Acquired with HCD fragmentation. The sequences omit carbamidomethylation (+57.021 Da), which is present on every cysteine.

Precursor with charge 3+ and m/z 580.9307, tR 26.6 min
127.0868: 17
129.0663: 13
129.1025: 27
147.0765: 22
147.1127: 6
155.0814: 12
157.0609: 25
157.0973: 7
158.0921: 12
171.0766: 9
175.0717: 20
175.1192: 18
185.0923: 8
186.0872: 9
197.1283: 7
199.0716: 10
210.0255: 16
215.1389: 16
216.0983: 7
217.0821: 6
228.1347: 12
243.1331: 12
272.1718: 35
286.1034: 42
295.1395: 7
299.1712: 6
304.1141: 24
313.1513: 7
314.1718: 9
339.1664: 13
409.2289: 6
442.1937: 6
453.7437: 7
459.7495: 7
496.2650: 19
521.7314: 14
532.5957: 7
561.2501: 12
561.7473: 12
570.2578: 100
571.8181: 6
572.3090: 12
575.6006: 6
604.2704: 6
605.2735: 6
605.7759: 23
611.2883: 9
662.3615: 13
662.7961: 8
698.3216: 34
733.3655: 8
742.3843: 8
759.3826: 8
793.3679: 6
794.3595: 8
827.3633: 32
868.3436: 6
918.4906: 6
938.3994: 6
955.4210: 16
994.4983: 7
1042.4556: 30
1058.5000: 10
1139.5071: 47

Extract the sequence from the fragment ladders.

With a charge of 3+, the precursor at m/z 580.9307 amounts to 1739.770 Da as a neutral molecule.

From the C-terminus, the y series, with water plus one proton (19.018) as its origin:
y1 175.1192: +156.1014 = R
y2 272.1718: +97.0526 = P
y3 409.2289: +137.0571 = H
y4 496.2650: +87.0361 = S
y5 611.2883: +115.0233 = D
y6 698.3216: +87.0333 = S
y7 827.3633: +129.0417 = E
y8 955.4210: +128.0577 = Q
y9 1042.4556: +87.0346 = S
y10 1139.5071: +97.0515 = P
Step from the final y ion to the whole peptide (MH+): 601.27 = residues left unassigned

For the b series, read from the N-terminus and start from a proton (1.007):
b2 175.0717: +174.0644 = possibly S + S
b3 304.1141: +129.0424 = E

From b 304.1141, y 1139.5071 and the neutral mass: 298.16 = residues left unassigned

Result: <174.0644>E<298.16>PSQESDSHPR, incomplete where a mass is shown.

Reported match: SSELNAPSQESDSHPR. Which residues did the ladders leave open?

174.0644: SS, 174.064 by calculation
298.16: LNA, 298.164 by calculation
Total: 1739.771 Da calculated, 1739.770 Da from the precursor.

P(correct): 99%
Marked peaks:
y1: 175.12
y2: 272.17
y3: 409.23
y4: 496.27
y5: 611.29
y6: 698.32
y7: 827.36
y8: 955.42
y9: 1042.46
y9++: 521.73
y10: 1139.51
y10++: 570.26
y11++: 605.78
y12++: 662.80
b2: 175.07
b3: 304.11
y1-NH3: 158.09
y8-NH3: 938.40
y10-H2O++: 561.25
y10-NH3++: 561.75
b2-H2O: 157.06
b3-H2O: 286.10
a2: 147.08
int PS-CO: 157.10
int PS: 185.09
int NA: 186.09
int SE-H2O: 199.07
int EL-CO: 215.14
int SQ: 216.10
int SE: 217.08
int LN: 228.13
int EL: 243.13
int PSQ-H2O: 295.14
int LNA: 299.17
int PSQ: 313.15
int PSQE: 442.19